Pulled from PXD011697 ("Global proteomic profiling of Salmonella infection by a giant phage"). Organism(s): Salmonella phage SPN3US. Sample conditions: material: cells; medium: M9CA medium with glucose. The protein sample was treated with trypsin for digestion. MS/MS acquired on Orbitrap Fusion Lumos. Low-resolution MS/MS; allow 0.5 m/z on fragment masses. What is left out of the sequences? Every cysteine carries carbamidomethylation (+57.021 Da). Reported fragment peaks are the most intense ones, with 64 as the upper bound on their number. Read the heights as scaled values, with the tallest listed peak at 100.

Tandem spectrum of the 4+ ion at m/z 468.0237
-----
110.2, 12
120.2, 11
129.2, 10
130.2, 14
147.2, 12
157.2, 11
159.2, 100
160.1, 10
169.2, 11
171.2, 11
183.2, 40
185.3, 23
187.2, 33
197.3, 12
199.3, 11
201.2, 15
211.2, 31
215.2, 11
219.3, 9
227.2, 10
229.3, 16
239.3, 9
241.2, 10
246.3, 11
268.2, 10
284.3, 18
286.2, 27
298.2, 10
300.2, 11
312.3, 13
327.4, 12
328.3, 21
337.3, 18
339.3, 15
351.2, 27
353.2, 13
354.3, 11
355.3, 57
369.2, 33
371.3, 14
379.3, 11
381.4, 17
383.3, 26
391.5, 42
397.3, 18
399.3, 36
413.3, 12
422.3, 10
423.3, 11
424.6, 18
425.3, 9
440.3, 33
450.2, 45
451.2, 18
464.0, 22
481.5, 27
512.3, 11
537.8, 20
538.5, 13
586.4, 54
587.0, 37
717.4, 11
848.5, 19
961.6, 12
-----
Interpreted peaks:
m/z 159.2: Imm-W
m/z 586.4: y10^2 or y15^3
m/z 391.5: y10^3
m/z 399.3: b4
m/z 481.5: y8^2
m/z 383.3: y3
m/z 328.3: b3
m/z 537.8: y9^2
m/z 848.5: y7
m/z 381.4: y6^2 or b4-18
m/z 229.3: b2 or y2-17
m/z 201.2: a2
m/z 961.6: y8
m/z 110.2: Imm-H
m/z 147.2: y1
m/z 246.3: y2
m/z 300.2: a3
m/z 512.3: b5
m/z 129.2: y1-18
Candidates, best first:
1. LDVALWPLLSHQLHVK (99%)
PTMs: none; Chemical formula: C89H141N23O21; Precursor mass error: -0.8 ppm; Share of listed intensity explained: 37%; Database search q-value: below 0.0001; Residues the ladder does not order: L1-V3, S10-L13